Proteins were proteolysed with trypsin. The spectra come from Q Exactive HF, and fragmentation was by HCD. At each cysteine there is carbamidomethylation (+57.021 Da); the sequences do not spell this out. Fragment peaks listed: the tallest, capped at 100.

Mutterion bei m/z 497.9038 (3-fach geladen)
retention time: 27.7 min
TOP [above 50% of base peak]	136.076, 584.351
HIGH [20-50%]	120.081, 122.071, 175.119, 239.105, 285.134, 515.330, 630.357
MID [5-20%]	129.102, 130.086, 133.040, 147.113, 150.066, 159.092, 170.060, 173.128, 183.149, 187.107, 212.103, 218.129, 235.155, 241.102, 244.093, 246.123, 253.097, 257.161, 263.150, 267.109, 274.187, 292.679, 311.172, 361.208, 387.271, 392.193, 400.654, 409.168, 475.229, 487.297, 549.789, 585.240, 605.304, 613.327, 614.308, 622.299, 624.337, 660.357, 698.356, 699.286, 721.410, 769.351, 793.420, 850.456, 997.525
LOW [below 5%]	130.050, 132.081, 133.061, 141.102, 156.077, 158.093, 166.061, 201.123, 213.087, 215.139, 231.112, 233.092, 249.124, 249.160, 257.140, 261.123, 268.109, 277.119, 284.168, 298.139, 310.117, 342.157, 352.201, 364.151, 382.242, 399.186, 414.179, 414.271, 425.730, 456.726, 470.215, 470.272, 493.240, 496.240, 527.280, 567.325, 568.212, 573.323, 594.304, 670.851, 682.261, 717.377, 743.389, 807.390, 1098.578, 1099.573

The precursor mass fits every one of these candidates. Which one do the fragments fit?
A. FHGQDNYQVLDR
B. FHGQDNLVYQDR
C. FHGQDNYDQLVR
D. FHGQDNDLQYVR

C: FHGQDNYDQLVR.

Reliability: confident
Labelled peaks: 120.081 Imm-F, 136.076 Imm-Y, 158.093 y1-NH3, 175.119 y1, 257.140 a2, 257.161 y2-NH3, 274.187 y2, 285.134 b2, 342.157 b3, 387.271 y3, 470.215 b4, 515.330 y4, 568.212 b5-NH3, 585.240 b5, 613.327 y5-NH3, 630.357 y5, 682.261 b6-NH3, 699.286 b6, 793.420 y6